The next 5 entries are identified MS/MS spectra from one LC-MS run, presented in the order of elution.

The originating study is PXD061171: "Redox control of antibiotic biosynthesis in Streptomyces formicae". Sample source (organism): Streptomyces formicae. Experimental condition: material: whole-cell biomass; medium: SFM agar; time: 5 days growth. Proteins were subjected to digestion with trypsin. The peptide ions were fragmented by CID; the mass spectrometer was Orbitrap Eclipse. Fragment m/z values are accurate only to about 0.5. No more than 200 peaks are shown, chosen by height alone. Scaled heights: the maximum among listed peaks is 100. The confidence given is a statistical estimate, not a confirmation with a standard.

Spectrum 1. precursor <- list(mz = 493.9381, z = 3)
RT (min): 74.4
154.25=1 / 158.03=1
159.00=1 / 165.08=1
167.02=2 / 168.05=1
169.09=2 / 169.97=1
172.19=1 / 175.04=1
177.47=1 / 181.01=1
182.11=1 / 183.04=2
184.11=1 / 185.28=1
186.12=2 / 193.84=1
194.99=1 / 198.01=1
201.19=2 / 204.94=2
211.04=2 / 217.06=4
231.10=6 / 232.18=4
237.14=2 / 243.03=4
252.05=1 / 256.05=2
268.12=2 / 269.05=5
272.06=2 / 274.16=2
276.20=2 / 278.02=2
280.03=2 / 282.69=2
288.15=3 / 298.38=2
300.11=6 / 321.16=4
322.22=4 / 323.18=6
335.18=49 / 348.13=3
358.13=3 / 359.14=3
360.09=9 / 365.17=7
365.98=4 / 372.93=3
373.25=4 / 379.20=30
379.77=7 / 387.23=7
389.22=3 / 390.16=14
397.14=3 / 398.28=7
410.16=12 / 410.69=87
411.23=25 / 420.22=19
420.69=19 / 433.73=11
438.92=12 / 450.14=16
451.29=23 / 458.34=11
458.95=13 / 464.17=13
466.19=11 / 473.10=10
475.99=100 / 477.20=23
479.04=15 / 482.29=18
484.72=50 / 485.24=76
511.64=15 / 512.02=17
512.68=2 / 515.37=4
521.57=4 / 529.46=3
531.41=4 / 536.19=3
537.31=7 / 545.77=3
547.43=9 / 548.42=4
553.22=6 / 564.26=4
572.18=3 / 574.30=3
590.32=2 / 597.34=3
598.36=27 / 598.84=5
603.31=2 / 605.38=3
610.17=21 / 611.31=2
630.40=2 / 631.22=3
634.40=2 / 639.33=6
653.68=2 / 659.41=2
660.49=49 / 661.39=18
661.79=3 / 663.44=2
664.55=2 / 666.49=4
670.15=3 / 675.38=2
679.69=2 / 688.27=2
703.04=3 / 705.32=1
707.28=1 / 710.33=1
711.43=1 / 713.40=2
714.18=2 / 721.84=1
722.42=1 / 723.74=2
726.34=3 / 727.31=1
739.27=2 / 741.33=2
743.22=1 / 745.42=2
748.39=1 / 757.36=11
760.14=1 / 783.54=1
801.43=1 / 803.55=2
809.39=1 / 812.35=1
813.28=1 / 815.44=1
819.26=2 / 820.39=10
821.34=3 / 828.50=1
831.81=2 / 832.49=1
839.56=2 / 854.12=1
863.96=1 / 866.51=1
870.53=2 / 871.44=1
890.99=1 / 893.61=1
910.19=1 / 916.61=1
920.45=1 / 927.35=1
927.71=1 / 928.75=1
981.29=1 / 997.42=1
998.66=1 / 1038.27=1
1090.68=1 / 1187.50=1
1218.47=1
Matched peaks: 335.18 y2 +C(+57.02)R; 482.29 y3 +M(+15.99); 553.22 y4 +A; 610.17 y5 +G; 820.39 y7 +PL; 410.69 y7++; 547.43 b2 +(+304.21)-LE; 660.49 b3 +I; 757.36 b4 +P; 379.20 b4++; 870.53 b5 +L; 464.17 y3-H2O or b6++; 548.42 b2 M+1; 611.31 y5 M+1; 661.39 b3 M+1; 821.34 y7 M+1; 871.44 b5 M+1
Top hit: (+304.21)-LEIPLGAM(+15.99)C(+57.02)R
Confidence: 99%
Mods: a TMTpro tag on the N-terminus, oxidation on M8 and carbamidomethylation on C9 | Cleavages seen: 7 of 9 | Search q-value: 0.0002

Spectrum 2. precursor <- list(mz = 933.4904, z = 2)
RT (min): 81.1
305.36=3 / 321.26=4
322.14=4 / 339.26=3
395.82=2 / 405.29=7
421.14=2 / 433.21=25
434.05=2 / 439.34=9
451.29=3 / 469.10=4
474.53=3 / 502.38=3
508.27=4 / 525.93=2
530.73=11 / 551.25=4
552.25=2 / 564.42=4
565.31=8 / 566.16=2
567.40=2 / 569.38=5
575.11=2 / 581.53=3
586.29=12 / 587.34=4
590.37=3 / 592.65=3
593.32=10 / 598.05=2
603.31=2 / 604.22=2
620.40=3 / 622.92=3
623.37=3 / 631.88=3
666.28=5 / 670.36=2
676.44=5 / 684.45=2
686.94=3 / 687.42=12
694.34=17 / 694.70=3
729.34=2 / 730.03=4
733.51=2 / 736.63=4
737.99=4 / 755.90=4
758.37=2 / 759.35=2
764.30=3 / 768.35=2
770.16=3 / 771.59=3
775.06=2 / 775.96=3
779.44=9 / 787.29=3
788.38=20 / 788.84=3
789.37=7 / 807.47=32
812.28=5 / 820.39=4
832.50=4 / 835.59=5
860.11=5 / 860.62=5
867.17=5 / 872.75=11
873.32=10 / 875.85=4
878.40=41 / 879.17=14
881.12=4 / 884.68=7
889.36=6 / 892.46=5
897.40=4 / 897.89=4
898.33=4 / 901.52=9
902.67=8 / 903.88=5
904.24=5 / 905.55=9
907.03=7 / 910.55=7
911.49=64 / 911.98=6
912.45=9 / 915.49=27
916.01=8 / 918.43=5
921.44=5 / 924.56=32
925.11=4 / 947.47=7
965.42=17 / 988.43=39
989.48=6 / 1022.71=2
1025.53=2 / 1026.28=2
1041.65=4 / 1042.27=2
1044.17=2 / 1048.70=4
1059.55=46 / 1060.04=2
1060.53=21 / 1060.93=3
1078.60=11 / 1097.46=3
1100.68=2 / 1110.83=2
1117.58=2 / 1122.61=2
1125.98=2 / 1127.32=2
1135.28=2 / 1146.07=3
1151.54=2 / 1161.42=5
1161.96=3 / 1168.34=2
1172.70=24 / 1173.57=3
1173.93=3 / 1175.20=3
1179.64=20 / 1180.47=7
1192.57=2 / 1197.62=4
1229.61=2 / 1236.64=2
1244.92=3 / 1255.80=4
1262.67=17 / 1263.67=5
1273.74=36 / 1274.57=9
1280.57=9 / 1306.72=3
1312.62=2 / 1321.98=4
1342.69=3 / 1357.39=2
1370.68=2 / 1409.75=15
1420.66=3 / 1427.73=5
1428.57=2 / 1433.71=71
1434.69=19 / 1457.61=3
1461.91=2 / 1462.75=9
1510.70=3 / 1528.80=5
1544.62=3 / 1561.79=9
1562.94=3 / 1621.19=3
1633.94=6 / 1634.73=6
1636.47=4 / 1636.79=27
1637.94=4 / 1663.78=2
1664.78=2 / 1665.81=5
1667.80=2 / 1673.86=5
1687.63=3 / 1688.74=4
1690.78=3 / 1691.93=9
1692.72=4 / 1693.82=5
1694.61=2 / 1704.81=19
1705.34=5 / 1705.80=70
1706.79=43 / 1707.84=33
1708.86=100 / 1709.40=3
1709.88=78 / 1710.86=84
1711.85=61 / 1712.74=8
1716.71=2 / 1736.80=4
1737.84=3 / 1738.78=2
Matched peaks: 439.34 y3 +TYR; 586.29 y4 +F; 687.42 y5 +T; 788.38 y6 +T; 901.52 y7 +L; 988.43 y8 +S; 1059.55 y9 +A; 530.73 y9++; 1172.70 y10 +L; 1273.74 y11 +T; 1433.71 y12 +C(+57.02); 433.21 b1 +(+304.21)-Q; 593.32 b2 +C(+57.02); 694.34 b3 +T; 807.47 b4 +L; 878.40 b5 +A; 965.42 b6 +S; 1078.60 b7 +L; 1179.64 b8 +T; 1280.57 b9 +T; 1427.73 b10 +F; 1528.80 b11 +T; 1691.93 b12 +Y; 421.14 y3-H2O; 670.36 y5-NH3; 947.47 b6-H2O; 1262.67 b9-H2O; 1409.75 b10-H2O; 1673.86 b12-H2O; 405.29 a1; 565.31 a2; 779.44 a4; 924.56 parent-H2O++; 434.05 b1 M+1; 587.34 y4 M+1; 989.48 y8 M+1; 1173.57 y10 M+1; 1180.47 b8 M+1; 1274.57 y11 M+1; 1428.57 b10 M+1; 1434.69 y12 M+1
Top hit: (+304.21)-QC(+57.02)TLASLTTFTYR
Confidence: 99%
Mods: a TMTpro tag on the N-terminus and carbamidomethylation on C2 | Cleavages seen: 12 of 12 | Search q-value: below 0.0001 | Taxon: Streptomyces formicae

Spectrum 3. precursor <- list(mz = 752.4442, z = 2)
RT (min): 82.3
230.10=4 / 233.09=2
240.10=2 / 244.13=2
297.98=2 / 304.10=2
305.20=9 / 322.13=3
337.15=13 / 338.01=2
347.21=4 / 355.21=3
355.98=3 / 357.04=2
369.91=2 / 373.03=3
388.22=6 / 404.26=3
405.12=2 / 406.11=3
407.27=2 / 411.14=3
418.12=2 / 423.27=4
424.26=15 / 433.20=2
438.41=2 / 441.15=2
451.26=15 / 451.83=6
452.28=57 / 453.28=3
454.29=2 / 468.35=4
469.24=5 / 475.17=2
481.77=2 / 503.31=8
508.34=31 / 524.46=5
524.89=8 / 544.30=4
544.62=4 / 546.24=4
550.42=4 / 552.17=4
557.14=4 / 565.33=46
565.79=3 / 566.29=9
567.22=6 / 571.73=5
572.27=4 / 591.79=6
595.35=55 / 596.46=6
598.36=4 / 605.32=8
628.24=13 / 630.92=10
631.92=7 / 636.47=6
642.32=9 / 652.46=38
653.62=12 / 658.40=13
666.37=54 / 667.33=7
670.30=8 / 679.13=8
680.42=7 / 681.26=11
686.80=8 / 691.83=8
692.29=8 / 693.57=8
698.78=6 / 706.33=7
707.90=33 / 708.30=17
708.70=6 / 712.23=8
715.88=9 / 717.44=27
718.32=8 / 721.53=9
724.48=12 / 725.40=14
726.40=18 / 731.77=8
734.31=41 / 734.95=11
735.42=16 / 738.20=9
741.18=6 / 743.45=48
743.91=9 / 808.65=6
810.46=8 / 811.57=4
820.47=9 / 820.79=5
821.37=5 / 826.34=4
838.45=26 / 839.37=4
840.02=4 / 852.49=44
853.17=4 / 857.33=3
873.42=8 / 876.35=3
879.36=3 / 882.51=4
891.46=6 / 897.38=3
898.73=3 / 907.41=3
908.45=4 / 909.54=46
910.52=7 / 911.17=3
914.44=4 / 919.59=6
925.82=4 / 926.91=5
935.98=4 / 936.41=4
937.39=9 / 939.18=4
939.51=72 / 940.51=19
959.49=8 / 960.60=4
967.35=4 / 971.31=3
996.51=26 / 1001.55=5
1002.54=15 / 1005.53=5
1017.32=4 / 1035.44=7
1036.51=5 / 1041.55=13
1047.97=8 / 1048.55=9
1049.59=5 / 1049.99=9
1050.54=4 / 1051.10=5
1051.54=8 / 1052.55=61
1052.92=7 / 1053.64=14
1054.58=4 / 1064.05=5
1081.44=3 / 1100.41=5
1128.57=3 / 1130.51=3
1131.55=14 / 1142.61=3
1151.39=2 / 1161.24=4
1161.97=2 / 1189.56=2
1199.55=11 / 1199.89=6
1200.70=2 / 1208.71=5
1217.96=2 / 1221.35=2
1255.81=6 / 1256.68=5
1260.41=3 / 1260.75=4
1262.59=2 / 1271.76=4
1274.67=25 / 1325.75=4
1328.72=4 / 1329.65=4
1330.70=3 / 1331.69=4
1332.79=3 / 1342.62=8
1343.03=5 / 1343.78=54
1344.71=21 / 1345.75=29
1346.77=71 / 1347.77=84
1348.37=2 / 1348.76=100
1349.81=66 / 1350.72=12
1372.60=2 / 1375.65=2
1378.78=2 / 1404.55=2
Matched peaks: 451.26 y1 +K(+304.21); 508.34 y2 +G; 595.35 y3 +S; 666.37 y4 +A; 852.49 y5 +W; 939.51 y6 +S; 1052.55 y7 +I; 452.28 b1 +(+304.21)-F; 565.33 b2 +I; 652.46 b3 +S; 838.45 b4 +W; 909.54 b5 +A; 996.51 b6 +S; 820.47 b4-H2O; 891.46 b5-H2O; 424.26 a1; 743.45 parent-H2O++; 453.28 b1 M+1; 596.46 y3 M+1; 653.62 b3 M+1; 667.33 y4 M+1; 839.37 b4 M+1; 910.52 b5 M+1; 940.51 y6 M+1
Top hit: (+304.21)-FISWASGK(+304.21)
Confidence: 99%
Mods: a TMTpro tag on the N-terminus and a TMTpro tag on K8 | Cleavages seen: 7 of 7 | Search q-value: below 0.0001 | Taxon: Streptomyces formicae

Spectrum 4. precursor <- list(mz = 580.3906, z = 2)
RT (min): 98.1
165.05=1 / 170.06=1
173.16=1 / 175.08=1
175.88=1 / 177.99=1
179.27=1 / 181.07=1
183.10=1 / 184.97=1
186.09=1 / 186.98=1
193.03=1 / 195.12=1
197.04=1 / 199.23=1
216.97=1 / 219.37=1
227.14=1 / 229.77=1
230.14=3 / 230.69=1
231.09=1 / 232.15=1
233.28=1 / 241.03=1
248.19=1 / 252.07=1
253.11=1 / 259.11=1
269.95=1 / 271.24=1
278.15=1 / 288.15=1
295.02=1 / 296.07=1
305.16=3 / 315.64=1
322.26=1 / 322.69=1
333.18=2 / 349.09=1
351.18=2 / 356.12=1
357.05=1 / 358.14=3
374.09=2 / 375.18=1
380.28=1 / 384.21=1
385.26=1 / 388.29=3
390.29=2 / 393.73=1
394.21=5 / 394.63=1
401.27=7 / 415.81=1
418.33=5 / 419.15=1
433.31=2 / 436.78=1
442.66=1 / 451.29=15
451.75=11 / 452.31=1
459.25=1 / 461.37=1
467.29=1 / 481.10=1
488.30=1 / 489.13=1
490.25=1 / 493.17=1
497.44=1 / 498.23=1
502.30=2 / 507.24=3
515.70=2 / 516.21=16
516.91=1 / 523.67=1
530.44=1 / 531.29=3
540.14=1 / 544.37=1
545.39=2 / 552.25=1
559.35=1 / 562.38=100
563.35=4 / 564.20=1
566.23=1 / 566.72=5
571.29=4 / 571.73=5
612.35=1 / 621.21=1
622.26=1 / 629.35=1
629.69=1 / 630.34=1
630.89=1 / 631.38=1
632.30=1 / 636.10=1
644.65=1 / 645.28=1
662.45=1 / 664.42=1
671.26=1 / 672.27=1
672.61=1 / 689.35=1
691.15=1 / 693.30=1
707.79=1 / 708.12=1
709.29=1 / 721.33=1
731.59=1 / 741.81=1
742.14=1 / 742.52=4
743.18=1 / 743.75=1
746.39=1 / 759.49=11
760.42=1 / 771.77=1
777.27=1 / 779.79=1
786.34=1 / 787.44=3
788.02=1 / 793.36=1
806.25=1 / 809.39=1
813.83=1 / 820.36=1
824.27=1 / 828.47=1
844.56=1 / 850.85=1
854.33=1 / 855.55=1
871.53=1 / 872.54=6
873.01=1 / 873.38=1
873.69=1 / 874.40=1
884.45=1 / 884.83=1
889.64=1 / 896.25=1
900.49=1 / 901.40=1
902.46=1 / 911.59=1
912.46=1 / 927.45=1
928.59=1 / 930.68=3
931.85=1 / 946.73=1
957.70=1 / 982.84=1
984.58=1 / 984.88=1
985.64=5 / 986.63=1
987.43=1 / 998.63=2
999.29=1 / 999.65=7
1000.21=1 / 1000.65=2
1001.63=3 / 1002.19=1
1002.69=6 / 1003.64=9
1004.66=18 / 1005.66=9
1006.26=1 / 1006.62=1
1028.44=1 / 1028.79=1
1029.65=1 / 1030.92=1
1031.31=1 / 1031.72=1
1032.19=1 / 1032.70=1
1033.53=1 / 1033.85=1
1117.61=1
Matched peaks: 401.27 y3 +LLR; 742.52 y6 +LVE; 418.33 b1 +(+304.21)-I; 531.29 b2 +L; 759.49 b4 +VE; 872.54 b5 +L; 985.64 b6 +L; 571.29 parent-H2O++; 419.15 b1 M+1; 760.42 b4 M+1; 986.63 b6 M+1
Top hit: (+304.21)-ILVELLR
Confidence: 85%
Other possibilities: something unlisted, probability 15%
Mods: a TMTpro tag on the N-terminus | Cleavages seen: 5 of 6 | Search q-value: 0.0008 | Taxon: Streptomyces formicae

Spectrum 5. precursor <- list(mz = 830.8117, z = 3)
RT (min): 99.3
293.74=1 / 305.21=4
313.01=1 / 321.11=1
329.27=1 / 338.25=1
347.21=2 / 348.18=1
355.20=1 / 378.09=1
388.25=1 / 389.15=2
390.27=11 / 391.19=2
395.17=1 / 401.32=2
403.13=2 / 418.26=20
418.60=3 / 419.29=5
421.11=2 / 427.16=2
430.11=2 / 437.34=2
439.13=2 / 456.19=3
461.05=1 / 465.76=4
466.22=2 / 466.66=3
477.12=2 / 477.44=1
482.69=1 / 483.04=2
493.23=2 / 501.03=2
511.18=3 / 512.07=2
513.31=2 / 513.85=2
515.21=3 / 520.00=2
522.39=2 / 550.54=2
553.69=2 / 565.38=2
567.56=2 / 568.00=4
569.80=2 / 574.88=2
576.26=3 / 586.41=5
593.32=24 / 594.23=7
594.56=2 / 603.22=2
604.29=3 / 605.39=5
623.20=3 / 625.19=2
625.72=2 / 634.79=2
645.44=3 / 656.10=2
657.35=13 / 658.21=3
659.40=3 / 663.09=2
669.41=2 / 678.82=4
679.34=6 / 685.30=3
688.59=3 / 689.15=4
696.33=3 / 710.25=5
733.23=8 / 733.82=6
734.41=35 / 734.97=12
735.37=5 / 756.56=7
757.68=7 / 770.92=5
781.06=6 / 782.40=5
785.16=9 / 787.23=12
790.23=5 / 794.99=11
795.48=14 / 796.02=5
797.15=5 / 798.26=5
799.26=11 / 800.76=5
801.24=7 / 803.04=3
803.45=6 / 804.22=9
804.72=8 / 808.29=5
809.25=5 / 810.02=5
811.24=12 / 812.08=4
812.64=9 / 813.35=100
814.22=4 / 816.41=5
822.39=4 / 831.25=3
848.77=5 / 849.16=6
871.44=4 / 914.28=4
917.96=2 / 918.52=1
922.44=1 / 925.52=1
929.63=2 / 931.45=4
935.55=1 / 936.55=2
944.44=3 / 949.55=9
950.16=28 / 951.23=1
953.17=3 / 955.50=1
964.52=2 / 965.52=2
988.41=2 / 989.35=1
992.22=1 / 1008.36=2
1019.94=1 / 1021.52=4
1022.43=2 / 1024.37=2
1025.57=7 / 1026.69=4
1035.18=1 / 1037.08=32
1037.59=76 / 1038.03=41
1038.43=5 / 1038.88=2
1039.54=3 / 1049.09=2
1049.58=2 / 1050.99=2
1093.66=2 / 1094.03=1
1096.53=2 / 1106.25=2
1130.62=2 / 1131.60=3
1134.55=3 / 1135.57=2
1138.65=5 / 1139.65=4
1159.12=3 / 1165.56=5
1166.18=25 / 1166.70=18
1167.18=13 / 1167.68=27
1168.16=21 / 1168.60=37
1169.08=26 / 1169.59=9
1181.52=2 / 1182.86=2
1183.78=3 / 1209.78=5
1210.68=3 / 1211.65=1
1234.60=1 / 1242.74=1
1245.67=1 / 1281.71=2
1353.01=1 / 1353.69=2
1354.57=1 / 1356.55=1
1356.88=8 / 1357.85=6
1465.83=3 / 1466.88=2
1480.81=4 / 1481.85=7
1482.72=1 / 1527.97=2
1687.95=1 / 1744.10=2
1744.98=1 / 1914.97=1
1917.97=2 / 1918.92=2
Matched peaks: 593.32 y5; 1025.57 y6 +K(+304.21); 1138.65 y7 +L; 1209.78 y8 +A; 605.39 y8++; 1356.88 y9 +F; 953.17 y14++; 1037.08 y16++ +PA; 418.26 b1 +(+304.21)-I; 515.21 b2 +P; 586.41 b3 +A; 657.35 b4 +A; 804.22 b5 +F; 964.52 b6 +C(+57.02); 1021.52 b7 +G; 1134.55 b8 +I; 1465.83 b11 +FAL; 949.55 b12++ +K(+304.21); 390.27 a1; 594.23 y5 M+1; 658.21 b4 M+1; 1022.43 b7 M+1; 1026.69 y6 M+1; 1135.57 b8 M+1; 1139.65 y7 M+1; 1210.68 y8 M+1; 1357.85 y9 M+1; 1466.88 b11 M+1
Top hit: (+304.21)-IPAAFC(+57.02)GIFALK(+304.21)PTYGR
Confidence: 90%
Mods: a TMTpro tag on the N-terminus, carbamidomethylation on C6 and a TMTpro tag on K12 | Cleavages seen: 12 of 16 | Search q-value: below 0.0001 | Taxon: Streptomyces formicae